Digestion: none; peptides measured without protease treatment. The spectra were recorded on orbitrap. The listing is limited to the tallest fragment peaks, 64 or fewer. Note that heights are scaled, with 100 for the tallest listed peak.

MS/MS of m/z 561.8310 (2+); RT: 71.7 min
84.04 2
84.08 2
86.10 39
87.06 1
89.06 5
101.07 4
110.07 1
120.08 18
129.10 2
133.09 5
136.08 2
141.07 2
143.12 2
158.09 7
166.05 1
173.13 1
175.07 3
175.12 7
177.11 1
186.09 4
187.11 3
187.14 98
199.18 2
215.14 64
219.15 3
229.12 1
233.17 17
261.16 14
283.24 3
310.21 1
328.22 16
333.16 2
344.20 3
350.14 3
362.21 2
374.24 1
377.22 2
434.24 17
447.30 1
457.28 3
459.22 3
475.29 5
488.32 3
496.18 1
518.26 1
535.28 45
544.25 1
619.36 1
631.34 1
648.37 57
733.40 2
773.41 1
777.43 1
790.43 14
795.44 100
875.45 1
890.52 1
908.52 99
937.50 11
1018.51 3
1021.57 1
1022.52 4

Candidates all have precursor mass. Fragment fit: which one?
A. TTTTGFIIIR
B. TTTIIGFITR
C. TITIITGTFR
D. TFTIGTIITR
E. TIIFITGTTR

E, sequence TIIFITGTTR. The b and y ion matches total 1 for A, 1 for B, 3 for C, 1 for D and 10 for E.

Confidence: very high
Fragment assignments: 86.10 Imm-L/I, 120.08 Imm-F, 158.09 y1-NH3, 175.12 y1, 187.14 a2, 215.14 b2, 233.17 int(IF-CO), 261.16 int(IF), 310.21 b3-H2O, 328.22 b3, 344.20 int(FIT-H2O), 362.21 int(FIT), 374.24 int(IIF), 377.22 y3, 434.24 y4, 447.30 a4, 457.28 b4-H2O, 475.29 b4, 518.26 y5-NH3, 535.28 y5, 631.34 y6-NH3, 648.37 y6, 777.43 y7-H2O, 795.44 y7, 890.52 y8-H2O, 908.52 y8